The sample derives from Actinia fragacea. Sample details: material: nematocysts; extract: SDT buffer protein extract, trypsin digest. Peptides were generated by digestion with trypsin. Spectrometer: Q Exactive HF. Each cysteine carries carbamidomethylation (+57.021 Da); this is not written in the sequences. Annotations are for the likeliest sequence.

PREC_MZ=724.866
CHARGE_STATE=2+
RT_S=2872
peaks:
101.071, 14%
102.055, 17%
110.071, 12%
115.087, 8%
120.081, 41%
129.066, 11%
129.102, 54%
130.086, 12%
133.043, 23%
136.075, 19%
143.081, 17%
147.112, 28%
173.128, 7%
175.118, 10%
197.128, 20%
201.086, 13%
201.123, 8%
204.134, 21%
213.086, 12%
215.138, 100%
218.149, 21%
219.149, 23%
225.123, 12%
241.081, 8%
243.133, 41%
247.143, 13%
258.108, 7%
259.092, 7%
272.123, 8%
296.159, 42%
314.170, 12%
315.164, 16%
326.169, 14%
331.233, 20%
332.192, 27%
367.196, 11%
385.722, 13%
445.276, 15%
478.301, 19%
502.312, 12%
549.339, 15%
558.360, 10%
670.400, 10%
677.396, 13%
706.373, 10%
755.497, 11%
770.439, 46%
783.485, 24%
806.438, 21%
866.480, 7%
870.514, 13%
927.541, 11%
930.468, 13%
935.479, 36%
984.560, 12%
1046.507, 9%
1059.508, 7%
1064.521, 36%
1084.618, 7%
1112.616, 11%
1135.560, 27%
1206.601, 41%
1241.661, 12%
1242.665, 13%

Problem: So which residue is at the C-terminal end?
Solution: Lysine [K].

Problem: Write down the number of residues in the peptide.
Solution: 13 residues in total.

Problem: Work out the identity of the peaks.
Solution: 147.112 [y1] | 218.149 [y2] | 331.233 [y3] | 478.301 [y4] | 549.339 [y5] | 677.396 [y6] | 806.438 [y7] | 935.479 [y8] | 1064.521 [y9] | 1135.560 [y10] | 1206.601 [y11] | 243.133 [b2] | 314.170 [b3] | 129.102 [y1-H2O] | 130.086 [y1-NH3] | 201.123 [y2-NH3] | 1046.507 [y9-H2O] | 225.123 [b2-H2O] | 296.159 [b3-H2O] | 367.196 [b4-H2O] | 102.055 [a1] | 215.138 [a2] | 115.087 [int. AA-CO] | 143.081 [int. AA] | 201.086 [int. AE] | 241.081 [int. EE-H2O] | 258.108 [int. EQ] | 259.092 [int. EE] | 272.123 [int. AAE] | 101.071 [imm Q] | 120.081 [imm F]

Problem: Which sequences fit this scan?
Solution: EIAAEEEQAFLAK
P(correct): 99%

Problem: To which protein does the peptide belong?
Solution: Dynein light intermediate chain (LOC116299666, A0A6P8I6Q0, Actinia tenebrosa), residues 332 to 344.

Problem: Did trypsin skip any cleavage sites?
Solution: None present.